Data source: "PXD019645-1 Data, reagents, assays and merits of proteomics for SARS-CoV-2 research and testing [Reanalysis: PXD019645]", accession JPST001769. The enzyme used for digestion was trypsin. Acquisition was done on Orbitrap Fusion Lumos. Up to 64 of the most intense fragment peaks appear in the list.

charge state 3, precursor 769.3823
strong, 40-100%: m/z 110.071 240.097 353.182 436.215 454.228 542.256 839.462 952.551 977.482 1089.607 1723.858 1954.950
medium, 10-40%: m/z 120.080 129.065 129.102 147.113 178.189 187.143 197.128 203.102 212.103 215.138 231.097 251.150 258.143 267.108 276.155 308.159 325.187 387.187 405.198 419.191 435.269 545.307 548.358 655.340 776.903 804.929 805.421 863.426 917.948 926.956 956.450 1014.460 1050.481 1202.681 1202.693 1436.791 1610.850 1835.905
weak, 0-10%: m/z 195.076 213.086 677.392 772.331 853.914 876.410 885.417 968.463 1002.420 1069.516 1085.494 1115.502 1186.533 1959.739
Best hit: [Gln->pyro-Glu]-QQLTEDGDSFLHLAIIHEEK (prob. 99%)
Calculated monoisotopic mass: 2305.1226 Da
Mass error: +1.1 ppm
Matched intensity: 76%
Bonds covered: 15 of 19
Measured neutral mass: 2305.125 Da
Assigned peaks: 147.113 -> y1, 276.155 -> y2, 405.198 -> y3, 203.102 -> y3++, 542.256 -> y4, 655.340 -> y5, 839.462 -> y7, 952.551 -> y8, 1089.607 -> y9, 545.307 -> y9++, 1202.693 -> y10, 1436.791 -> y12, 804.929 -> y14++, 1723.858 -> y15, 926.956 -> y16++, 977.482 -> y17++, 240.097 -> b2, 353.182 -> b3, 454.228 -> b4, 129.102 -> y1-H2O, 258.143 -> y2-H2O, 387.187 -> y3-H2O, 853.914 -> y15-NH3++, 917.948 -> y16-H2O++, 436.215 -> b4-H2O, 212.103 -> a2, 325.187 -> a3, 187.143 -> internal-LT-CO, 197.128 -> internal-LT-H2O, 213.086 -> internal-TE-H2O, 215.138 -> internal-LT, 231.097 -> internal-TE, 251.150 -> internal-LH, 267.108 -> internal-HE, 435.269 -> internal-LHLA, 110.071 -> immonium H, 120.080 -> immonium F